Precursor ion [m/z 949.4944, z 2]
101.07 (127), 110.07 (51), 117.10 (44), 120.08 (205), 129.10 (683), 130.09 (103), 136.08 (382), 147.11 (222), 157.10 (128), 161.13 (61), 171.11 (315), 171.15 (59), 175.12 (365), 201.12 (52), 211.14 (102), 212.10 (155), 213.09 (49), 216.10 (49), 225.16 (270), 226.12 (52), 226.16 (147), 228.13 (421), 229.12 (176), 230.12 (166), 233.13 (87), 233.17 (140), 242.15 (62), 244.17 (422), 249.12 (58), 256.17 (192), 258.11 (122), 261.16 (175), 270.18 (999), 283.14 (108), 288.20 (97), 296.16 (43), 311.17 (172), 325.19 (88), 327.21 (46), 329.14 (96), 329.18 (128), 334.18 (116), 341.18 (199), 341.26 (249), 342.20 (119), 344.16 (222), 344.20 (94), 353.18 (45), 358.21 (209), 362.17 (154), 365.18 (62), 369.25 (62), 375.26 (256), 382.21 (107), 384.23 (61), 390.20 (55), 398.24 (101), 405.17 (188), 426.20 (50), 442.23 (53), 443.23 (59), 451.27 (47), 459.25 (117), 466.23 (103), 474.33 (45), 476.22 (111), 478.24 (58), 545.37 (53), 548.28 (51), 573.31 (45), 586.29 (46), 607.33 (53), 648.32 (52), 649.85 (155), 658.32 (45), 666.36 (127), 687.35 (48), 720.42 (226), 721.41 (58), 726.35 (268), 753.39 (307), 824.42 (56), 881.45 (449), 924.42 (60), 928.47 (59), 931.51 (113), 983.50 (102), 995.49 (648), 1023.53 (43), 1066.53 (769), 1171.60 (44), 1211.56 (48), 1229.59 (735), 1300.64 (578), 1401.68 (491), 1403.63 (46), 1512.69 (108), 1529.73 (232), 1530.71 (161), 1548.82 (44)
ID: IGVVQTAYANGASTNYIR
How sure: confident
Elemental formula: C83H132N24O27
Monoisotopic mass: 1896.9694 Da
Mass error: +2.6 ppm
Intensity explained: 56%
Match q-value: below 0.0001
From protein: Phosphoacetylglucosamine mutase (NCU07458, Q7SD48)
Taxon: Neurospora crassa
Residues the ladder does not order: I1-G2, T14-N15
Identified fragments:
  101.07 imm(Q)
  129.10 internal GV-CO
  136.08 imm(Y)
  157.10 internal GV
  171.11 b2
  175.12 y1
  212.10 internal QT-H2O
  216.10 internal TN
  228.13 internal VQ
  230.12 internal QT
  256.17 internal GVV
  270.18 b3
  288.20 y2
  311.17 internal VQT-H2O
  327.21 internal VVQ
  329.18 internal VQT
  341.26 a4
  369.25 b4
  384.23 internal GVVQ
  451.27 y3
  548.28 y4-NH3
  666.36 y5
  753.39 y6
  824.42 y7
  881.45 y8
  995.49 y9
  1066.53 y10
  1229.59 y11
  1300.64 y12
  1401.68 y13
  1529.73 y14

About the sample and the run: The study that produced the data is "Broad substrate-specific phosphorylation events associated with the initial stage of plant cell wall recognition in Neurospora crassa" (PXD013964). Sample from Neurospora crassa. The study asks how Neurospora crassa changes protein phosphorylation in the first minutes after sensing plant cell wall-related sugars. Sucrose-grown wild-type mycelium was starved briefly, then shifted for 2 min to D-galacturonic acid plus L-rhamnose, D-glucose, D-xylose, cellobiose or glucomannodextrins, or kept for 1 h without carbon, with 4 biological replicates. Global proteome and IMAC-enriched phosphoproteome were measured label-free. Sample details: strain: FGSC 2489; genotype: wild type; medium: Vogel's salts, pre-grown on 2% sucrose; treatment: cellobiose; dose: 0.5%; time: 2 minute. The protease used was trypsin. Recorded on Q Exactive.